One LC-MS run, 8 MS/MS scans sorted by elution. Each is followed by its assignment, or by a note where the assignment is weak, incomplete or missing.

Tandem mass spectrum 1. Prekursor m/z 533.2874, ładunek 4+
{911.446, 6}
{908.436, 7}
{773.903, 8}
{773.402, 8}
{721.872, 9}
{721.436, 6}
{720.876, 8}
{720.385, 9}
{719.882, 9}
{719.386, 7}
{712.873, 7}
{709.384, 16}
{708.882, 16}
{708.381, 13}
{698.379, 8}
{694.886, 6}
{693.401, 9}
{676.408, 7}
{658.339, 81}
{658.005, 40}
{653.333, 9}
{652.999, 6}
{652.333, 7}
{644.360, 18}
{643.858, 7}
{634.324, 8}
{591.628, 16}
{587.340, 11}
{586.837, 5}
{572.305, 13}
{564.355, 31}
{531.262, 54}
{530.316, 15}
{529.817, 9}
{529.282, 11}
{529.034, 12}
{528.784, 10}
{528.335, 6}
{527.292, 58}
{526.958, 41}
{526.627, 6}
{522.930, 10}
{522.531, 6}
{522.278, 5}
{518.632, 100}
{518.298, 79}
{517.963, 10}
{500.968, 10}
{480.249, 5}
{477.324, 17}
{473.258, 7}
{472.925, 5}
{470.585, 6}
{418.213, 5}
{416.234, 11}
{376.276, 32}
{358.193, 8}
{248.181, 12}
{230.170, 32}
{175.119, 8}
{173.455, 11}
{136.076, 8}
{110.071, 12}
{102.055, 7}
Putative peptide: [TMT6plex]-ADDLGK[TMT6plex]GGNEESTK[TMT6plex] with a sodium ion in place of a proton (+21.982 Da); the site is not settled
Confidence in the match: 90%
Other possibilities: none close
From protein: Superoxide dismutase [Cu-Zn] (SOD1, P00441)
Fragment assignments:
  376.276 y1 +K[TMT6plex]
  477.324 y2 +T
  564.355 y3 +S
  358.193 y4²⁺ +E[Cation:Na]
  572.305 y12³⁺
  416.234 b2 +[TMT6plex]-AD
  531.262 b3 +D
  529.817 b6²⁺ +LGK[TMT6plex]
  586.837 b8²⁺ +GG
  643.858 b9²⁺ +N
  708.381 b10²⁺ +E
  528.784 precursor-H2O⁴⁺
  529.034 precursor-NH3⁴⁺
  102.055 immonium E
  230.170 intact tag
  529.282 precursor-NH3⁴⁺ 13C
  708.882 b10²⁺ 13C
  709.384 b10²⁺ 13C2

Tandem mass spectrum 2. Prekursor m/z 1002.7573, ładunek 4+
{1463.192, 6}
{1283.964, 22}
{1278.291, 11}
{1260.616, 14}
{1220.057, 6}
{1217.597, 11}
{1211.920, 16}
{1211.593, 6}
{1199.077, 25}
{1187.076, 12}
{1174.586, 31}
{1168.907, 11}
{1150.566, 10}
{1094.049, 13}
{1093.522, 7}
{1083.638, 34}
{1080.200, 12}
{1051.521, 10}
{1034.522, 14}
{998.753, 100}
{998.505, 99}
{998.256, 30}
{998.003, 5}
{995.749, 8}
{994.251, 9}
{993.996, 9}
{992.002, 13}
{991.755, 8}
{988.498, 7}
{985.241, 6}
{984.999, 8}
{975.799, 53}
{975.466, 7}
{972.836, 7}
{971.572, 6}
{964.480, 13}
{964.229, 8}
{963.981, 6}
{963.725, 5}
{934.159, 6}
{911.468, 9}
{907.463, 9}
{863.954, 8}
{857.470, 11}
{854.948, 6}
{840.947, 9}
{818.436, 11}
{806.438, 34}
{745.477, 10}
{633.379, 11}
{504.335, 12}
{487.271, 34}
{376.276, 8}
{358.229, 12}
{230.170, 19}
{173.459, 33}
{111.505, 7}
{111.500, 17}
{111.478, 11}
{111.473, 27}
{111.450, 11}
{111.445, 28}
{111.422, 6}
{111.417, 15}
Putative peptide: [TMT6plex]-QEPWHGENAK[TMT6plex]GESGQSTN[Deamidated]REQDLLSHEQK[TMT6plex]
Confidence in the match: 98%
Other possibilities: none close
Modified residues: a TMT 6/10/11-plex tag on the N-terminus, a TMT 6/10/11-plex tag on K10, deamidation on N18 and a TMT 6/10/11-plex tag on K29 | From protein: Semenogelin-1 (SEMG1, P04279)
Fragment assignments:
  376.276 y1 +K[TMT6plex]
  504.335 y2 +Q
  633.379 y3 +E
  857.470 y5 +SH
  1083.638 y7 +LL
  806.438 y11²⁺
  863.954 y12²⁺ +N[Deamidated]
  1094.049 y17²⁺
  1187.076 y19²⁺ +GE
  1034.522 y24³⁺
  1174.586 y27³⁺ +PWH
  1217.597 y28³⁺ +E
  358.229 b1 +[TMT6plex]-Q
  487.271 b2 +E
  907.463 b5 +PWH
  964.480 b6 +G
  1093.522 b7 +E
  818.436 b10²⁺ +NAK[TMT6plex]
  911.468 b12²⁺ +GE
  1199.077 b18²⁺
  1463.192 b22²⁺
  975.799 b22³⁺
  1080.200 b25³⁺ +LLS
  1168.907 b27³⁺ +HE
  1211.593 b28³⁺ +Q
  854.948 y12-H2O²⁺
  998.256 precursor-H2O⁴⁺
  998.505 precursor-NH3⁴⁺
  230.170 intact tag
  998.753 precursor-NH3⁴⁺ 13C
  1211.920 b28³⁺ 13C

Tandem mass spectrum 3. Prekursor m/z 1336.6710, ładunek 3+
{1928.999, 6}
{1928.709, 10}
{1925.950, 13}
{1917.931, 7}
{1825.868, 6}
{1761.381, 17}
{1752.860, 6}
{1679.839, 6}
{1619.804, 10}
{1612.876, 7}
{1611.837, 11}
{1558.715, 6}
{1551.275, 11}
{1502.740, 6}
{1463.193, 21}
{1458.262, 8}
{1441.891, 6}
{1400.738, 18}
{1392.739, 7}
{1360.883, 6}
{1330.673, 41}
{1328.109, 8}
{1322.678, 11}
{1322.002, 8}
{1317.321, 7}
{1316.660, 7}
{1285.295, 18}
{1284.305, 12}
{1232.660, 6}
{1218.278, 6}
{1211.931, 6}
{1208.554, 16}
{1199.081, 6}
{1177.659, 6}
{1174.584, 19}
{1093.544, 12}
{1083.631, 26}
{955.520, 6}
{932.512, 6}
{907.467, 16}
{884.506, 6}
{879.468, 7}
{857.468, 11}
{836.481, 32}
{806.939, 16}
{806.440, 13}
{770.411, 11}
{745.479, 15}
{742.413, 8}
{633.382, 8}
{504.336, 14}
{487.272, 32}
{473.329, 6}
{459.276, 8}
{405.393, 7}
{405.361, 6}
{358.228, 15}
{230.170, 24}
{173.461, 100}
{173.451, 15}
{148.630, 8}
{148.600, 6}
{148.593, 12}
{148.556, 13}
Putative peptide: [TMT6plex]-QEPWHGEN[Deamidated]AK[TMT6plex]GESGQSTNREQDLLSHEQK[TMT6plex]
Confidence in the match: 85%
Other possibilities: [TMT6plex]-QEPWHGENAK[TMT6plex]GESGQSTN[Deamidated]REQDLLSHEQK[TMT6plex], probability 5%
The peaks do not settle the modification site.
Modified residues: a TMT 6/10/11-plex tag on the N-terminus, deamidation on N8, a TMT 6/10/11-plex tag on K10 and a TMT 6/10/11-plex tag on K29 | From protein: Semenogelin-1 (SEMG1, P04279)
Fragment assignments, assuming the first:
  504.336 y2 +QK[TMT6plex]
  633.382 y3 +E
  857.468 y5 +SH
  1083.631 y7 +LL
  1611.837 y11
  806.440 y11²⁺
  1400.738 y21²⁺
  1458.262 y22²⁺ +N[Deamidated]
  1551.275 y24²⁺ +GE
  1761.381 y27²⁺ +PWH
  1174.584 y27³⁺
  1825.868 y28²⁺ +E
  358.228 b1 +[TMT6plex]-Q
  487.272 b2 +E
  770.411 b4 +PW
  907.467 b5 +H
  1093.544 b7 +GE
  1208.554 b8 +N[Deamidated]
  1199.081 b18²⁺
  1463.193 b22²⁺
  1619.804 b25²⁺ +LLS
  1752.860 b27²⁺ +HE
  1679.839 b26-NH3²⁺
  459.276 a2
  742.413 a4
  879.468 a5
  1330.673 precursor-H2O³⁺
  230.170 intact tag
  806.939 y11²⁺ 13C

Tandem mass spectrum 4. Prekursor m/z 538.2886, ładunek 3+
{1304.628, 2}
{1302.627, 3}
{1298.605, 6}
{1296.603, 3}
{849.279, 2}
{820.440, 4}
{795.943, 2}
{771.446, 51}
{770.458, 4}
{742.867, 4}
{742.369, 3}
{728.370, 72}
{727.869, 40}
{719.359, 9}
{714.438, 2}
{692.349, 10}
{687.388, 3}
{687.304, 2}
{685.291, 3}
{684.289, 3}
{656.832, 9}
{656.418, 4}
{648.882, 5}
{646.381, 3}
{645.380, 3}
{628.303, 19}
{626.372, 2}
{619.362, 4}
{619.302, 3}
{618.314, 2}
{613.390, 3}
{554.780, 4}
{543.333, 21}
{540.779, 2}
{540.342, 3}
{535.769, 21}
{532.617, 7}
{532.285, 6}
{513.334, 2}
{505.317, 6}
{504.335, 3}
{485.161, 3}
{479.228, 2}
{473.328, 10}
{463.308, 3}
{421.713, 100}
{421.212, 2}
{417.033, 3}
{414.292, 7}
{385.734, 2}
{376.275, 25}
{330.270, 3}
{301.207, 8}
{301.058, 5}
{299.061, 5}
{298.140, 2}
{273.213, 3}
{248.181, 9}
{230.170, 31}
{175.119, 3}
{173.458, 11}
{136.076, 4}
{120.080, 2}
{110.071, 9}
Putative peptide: [TMT6plex]-ALELDSNNEK[TMT6plex] with a sodium ion in place of a proton (+21.982 Da) (unlocalised)
Confidence in the match: 90%
Other possibilities: none close
From protein: Peptidyl-prolyl cis-trans isomerase FKBP4 (FKBP4, Q02790)
Fragment assignments:
  376.275 y1 +K[TMT6plex]
  505.317 y2 +E
  619.362 y3 +N
  820.440 y5 +SN
  479.228 y6²⁺ +D[Cation:Na]
  535.769 y7²⁺ +L
  656.832 y9²⁺ +LE
  301.207 b1 +[TMT6plex]-A
  414.292 b2 +L
  543.333 b3 +E
  656.418 b4 +L
  273.213 a1
  532.285 precursor-H2O³⁺
  532.617 precursor-NH3³⁺
  230.170 intact tag

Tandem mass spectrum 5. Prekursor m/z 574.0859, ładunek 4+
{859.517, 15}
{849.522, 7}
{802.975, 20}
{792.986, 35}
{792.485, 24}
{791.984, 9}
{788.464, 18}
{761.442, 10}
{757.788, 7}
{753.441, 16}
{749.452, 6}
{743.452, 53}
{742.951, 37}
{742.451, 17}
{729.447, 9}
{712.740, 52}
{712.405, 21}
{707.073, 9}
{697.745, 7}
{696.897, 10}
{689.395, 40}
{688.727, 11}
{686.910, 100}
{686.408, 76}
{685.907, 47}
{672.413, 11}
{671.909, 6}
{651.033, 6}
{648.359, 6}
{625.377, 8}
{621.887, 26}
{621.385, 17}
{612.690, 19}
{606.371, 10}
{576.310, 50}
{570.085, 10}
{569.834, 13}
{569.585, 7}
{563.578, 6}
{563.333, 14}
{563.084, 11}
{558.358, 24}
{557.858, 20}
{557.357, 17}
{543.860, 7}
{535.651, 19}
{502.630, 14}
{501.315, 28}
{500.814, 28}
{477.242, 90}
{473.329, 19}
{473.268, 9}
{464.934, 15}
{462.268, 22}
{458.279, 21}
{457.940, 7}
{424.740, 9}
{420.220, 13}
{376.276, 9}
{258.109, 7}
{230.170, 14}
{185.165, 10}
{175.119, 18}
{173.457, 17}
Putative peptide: [TMT6plex]-LDK[TMT6plex]GQIQEIVLVGGSTR and a sodium ion in place of a proton (+21.982 Da), position not fixed by the fragments
Confidence in the match: 90%
Other possibilities: none close
From protein: Heat shock-related 70 kDa protein 2 (HSPA2, P54652)
Fragment assignments:
  175.119 y1 +R
  420.220 y4 +GST
  477.242 y5 +G
  576.310 y6 +V
  689.395 y7 +L
  788.464 y8 +V
  612.690 y15³⁺
  651.033 y16³⁺ +D
  458.279 b2 +[TMT6plex]-LD
  500.814 b5²⁺ +K[TMT6plex]GQ
  557.357 b6²⁺ +I
  621.385 b7²⁺ +Q
  696.897 b8²⁺ +E[Cation:Na]
  753.441 b9²⁺ +I
  802.975 b10²⁺ +V
  859.517 b11²⁺ +L
  569.585 precursor-H2O⁴⁺
  569.834 precursor-NH3⁴⁺
  230.170 intact tag
  501.315 b5²⁺ 13C
  557.858 b6²⁺ 13C
  558.358 b6²⁺ 13C2
  570.085 precursor-NH3⁴⁺ 13C
  621.887 b7²⁺ 13C

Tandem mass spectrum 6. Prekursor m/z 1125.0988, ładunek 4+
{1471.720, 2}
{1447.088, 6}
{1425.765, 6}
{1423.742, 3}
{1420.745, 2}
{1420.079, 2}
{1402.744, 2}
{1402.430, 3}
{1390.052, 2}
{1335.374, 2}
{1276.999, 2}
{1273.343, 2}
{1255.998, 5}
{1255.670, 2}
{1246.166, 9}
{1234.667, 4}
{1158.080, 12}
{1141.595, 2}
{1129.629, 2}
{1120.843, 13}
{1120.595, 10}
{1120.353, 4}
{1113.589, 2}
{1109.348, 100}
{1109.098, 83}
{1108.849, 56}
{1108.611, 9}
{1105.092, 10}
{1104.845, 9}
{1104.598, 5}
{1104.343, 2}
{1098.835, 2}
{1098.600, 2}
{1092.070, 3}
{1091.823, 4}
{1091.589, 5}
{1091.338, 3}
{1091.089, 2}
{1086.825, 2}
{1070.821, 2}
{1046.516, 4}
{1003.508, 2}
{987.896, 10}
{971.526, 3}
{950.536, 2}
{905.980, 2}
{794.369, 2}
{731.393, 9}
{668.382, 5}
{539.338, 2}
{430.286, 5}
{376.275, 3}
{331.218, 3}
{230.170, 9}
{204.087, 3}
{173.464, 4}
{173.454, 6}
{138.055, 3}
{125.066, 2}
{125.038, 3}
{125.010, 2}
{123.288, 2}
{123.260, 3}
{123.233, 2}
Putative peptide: [TMT6plex]-TVWDWELM[Oxidation]NDIK[TMT6plex]PIWQRPSK[TMT6plex]EVEEDEYK[TMT6plex] with an M+1 precursor
Confidence in the match: 85%
Other possibilities: none close
Modified residues: a TMT 6/10/11-plex tag on the N-terminus, oxidation on M8, a TMT 6/10/11-plex tag on K12, a TMT 6/10/11-plex tag on K20 and a TMT 6/10/11-plex tag on K28 | From protein: Endoplasmin (HSP90B1, P14625)
Fragment assignments:
  376.275 y1 +K[TMT6plex]
  539.338 y2 +Y
  668.382 y3 +E
  905.980 y11²⁺
  1246.166 y16²⁺
  987.896 y18³⁺ +IK[TMT6plex]
  1255.998 y24³⁺
  331.218 b1 +[TMT6plex]-T
  430.286 b2 +V
  731.393 b4 +WD
  1046.516 b6 +WE
  1276.999 b25³⁺
  1141.595 b7-H2O
  1108.849 precursor-CH4SO⁴⁺
  1120.353 precursor-H2O⁴⁺
  1120.595 precursor-NH3⁴⁺
  230.170 intact tag
  1109.098 precursor-CH4SO⁴⁺ 13C
  1109.348 precursor-CH4SO⁴⁺ 13C2
  1120.843 precursor-NH3⁴⁺ 13C

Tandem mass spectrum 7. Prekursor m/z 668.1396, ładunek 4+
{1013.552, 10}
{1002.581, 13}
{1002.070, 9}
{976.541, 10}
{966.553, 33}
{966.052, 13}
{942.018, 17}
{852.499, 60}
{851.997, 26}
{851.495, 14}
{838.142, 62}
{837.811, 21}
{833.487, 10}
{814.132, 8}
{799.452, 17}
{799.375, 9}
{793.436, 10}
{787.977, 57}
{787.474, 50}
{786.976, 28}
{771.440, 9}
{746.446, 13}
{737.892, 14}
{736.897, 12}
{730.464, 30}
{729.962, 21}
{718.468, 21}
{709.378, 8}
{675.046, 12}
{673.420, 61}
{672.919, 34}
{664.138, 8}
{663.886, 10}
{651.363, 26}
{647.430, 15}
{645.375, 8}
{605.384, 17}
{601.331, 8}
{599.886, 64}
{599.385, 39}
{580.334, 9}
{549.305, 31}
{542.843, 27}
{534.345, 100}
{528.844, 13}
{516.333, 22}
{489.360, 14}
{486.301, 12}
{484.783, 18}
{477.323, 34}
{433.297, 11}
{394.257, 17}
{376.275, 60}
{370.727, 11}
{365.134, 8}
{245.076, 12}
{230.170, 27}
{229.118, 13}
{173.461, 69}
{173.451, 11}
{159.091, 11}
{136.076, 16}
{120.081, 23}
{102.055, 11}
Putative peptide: [TMT6plex]-EK[TMT6plex]APSIIFIDELDAIGTK[TMT6plex], carrying a sodium ion in place of a proton (+21.982 Da) at an undetermined site
Confidence in the match: 90%
Other possibilities: none close
From protein: 26S proteasome regulatory subunit 6A (PSMC3, P17980)
Fragment assignments:
  376.275 y1 +K[TMT6plex]
  477.323 y2 +T
  534.345 y3 +G
  647.430 y4 +I
  718.468 y5 +A
  484.783 y7²⁺ +LD[Cation:Na]
  549.305 y8²⁺ +E
  736.897 y11²⁺ +FID
  793.436 y12²⁺ +I
  942.018 y15²⁺ +PSI
  394.257 b3²⁺ +[TMT6plex]-EK[TMT6plex]A
  486.301 b5²⁺ +PS
  542.843 b6²⁺ +I
  599.385 b7²⁺ +I
  672.919 b8²⁺ +F
  786.976 b10²⁺ +ID
  851.495 b11²⁺ +E
  976.541 b13²⁺ +LD[Cation:Na]
  516.333 y3-H2O
  663.886 precursor-NH3⁴⁺
  102.055 immonium E
  120.081 immonium F
  230.170 intact tag
  664.138 precursor-NH3⁴⁺ 13C
  787.474 b10²⁺ 13C
  787.977 b10²⁺ 13C2
  851.997 b11²⁺ 13C

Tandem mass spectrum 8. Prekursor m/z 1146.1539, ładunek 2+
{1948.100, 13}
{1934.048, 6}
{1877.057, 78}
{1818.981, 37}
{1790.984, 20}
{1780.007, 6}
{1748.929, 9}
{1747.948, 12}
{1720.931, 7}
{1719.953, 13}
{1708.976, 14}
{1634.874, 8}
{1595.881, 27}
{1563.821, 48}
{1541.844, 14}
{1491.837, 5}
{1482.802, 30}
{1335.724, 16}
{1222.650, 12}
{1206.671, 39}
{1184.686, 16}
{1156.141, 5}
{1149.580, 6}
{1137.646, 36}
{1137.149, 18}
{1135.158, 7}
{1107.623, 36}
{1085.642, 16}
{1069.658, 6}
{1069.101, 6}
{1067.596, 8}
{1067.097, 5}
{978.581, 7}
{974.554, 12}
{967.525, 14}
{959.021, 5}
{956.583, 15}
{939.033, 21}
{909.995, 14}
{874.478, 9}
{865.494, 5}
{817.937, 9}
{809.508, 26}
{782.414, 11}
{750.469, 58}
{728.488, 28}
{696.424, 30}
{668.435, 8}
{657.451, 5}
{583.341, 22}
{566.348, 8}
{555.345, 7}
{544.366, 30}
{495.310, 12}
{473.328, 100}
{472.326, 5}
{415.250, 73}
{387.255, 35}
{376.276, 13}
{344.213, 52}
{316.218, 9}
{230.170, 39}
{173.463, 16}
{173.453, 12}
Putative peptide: not identified

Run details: Species of origin: Homo sapiens. The study asks why semen from a short ejaculatory abstinence gives better sperm quality and IVF outcomes. Normal men gave a semen sample after 3–7 days of abstinence and a second one after 1–3 hours, and sperm proteomes and protein lysine modifications were compared between the two abstinence periods. Sample details: material: sperm from semen; clinical group: normal. Enzyme: trypsin. How were the spectra acquired? On Orbitrap Fusion, using HCD.